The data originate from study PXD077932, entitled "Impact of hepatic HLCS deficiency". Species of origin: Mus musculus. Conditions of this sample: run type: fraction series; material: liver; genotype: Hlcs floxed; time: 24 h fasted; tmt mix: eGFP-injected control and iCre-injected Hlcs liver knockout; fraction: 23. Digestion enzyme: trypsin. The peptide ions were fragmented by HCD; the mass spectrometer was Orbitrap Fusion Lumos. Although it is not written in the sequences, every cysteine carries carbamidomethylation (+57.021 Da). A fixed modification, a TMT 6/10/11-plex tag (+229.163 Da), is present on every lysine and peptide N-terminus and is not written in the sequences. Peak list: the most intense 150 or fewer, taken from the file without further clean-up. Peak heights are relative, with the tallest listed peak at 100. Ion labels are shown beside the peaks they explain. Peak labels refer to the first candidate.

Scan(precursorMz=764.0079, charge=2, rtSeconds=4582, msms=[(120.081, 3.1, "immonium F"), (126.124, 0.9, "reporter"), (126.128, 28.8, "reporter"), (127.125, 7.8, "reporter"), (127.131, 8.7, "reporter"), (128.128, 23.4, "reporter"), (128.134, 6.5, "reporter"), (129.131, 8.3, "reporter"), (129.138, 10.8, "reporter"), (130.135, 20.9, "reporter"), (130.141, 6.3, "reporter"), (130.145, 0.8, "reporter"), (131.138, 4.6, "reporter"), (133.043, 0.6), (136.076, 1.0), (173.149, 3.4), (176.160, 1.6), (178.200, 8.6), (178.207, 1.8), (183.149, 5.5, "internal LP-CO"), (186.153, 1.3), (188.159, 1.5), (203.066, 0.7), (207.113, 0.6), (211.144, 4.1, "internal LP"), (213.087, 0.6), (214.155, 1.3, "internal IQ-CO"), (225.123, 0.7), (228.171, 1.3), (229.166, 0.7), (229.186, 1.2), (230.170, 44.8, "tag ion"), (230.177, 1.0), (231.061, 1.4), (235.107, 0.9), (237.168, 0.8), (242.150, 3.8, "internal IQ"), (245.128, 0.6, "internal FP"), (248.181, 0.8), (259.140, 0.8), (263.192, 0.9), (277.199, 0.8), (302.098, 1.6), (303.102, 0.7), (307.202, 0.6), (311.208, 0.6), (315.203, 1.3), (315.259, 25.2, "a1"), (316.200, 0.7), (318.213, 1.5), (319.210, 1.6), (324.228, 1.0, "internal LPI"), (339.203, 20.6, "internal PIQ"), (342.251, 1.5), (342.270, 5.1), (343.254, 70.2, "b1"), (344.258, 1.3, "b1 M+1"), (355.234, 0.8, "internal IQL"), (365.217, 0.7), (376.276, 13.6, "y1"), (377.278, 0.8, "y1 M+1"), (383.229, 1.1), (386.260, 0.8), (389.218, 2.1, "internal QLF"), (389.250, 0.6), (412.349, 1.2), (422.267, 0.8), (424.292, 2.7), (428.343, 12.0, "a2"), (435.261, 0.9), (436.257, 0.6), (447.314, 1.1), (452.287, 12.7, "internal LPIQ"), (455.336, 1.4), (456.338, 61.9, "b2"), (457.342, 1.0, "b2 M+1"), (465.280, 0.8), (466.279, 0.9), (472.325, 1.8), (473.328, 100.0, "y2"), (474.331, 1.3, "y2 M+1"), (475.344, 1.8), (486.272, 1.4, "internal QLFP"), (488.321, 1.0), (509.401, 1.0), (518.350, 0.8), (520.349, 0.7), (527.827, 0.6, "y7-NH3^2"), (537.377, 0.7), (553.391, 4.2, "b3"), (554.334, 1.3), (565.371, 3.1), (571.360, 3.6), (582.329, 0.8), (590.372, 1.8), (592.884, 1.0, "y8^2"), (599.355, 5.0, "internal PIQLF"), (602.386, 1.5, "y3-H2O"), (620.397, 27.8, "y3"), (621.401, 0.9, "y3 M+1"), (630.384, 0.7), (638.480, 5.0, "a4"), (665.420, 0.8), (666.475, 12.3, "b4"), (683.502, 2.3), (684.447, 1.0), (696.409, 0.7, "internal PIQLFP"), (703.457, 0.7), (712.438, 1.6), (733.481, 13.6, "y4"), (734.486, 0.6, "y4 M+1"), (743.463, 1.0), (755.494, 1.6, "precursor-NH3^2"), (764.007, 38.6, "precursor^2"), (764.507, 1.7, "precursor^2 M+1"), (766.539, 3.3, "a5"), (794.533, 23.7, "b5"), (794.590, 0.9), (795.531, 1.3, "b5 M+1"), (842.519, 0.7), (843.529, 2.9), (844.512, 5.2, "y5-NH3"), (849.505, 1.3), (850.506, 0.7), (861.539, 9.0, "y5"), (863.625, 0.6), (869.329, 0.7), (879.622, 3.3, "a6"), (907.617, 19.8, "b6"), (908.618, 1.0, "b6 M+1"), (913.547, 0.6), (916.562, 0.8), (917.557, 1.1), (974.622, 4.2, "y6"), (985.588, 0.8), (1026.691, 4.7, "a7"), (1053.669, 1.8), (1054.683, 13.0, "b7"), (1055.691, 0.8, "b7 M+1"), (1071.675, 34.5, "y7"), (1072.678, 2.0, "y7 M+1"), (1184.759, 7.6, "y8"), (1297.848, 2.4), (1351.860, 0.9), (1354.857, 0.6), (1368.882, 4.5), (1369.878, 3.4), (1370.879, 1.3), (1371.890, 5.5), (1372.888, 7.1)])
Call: LLPIQLFPK
Chance of being right: 0.99
Calculated monoisotopic mass: 1526.0002 Da | Share of listed intensity explained: 86% | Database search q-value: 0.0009 | Protein match: Sulfotransferase 2A8 (Sult2a8, Q8BGL3) | Species: Mus musculus | Neutral mass: 1526.001 Da | Peptide ends: one end was not made by the enzyme